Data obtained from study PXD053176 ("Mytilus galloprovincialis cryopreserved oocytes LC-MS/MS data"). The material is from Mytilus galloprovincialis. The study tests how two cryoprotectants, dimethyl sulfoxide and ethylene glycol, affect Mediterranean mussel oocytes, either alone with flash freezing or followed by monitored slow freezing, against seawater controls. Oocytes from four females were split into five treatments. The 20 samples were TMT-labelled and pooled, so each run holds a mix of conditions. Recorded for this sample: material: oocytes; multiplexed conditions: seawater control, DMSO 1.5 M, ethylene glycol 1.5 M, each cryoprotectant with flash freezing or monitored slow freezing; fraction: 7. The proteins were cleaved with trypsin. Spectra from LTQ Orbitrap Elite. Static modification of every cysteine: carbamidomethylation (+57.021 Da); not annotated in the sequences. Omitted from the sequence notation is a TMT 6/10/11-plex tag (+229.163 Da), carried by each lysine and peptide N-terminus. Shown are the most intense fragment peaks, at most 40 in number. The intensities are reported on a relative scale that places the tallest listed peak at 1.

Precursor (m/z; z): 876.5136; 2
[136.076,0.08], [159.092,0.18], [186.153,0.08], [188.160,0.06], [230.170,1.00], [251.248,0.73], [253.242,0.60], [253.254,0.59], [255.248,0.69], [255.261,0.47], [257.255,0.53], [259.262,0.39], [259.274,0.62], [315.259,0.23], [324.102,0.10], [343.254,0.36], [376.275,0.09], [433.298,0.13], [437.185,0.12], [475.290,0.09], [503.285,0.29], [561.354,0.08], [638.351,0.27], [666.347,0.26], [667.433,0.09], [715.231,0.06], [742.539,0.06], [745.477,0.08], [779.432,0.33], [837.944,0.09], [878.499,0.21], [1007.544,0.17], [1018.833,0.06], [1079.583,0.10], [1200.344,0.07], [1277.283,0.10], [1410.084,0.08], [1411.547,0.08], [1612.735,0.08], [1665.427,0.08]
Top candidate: LCYLVEALQGK
How sure: firm
Modifications: only the fixed ones | Elemental formula: C74[13C]8H136N16[15N]2O21S | Calculated monoisotopic mass: 1751.0057 Da | Intensity explained: 39% | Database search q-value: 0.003 | From protein: Filamin (MGAL_10B000650, A0A8B6DL76) | Protein positions: 60-70 | Taxon: Mytilus galloprovincialis | Measured neutral mass: 1751.013 Da | Residues whose order the peaks leave open: A7-L8
Identified fragments: imm. Y (136.08) | whole tag (230.17) | a1 (315.26) | b1 (343.25) | y1 (376.28) | y2 (433.30) | int(CYL) (437.19) | a2 (475.29) | b2 (503.29) | y3 (561.35) | a3 (638.35) | b3 (666.35) | y5 (745.48) | b4 (779.43) | b5 (878.50) | b6 (1007.54)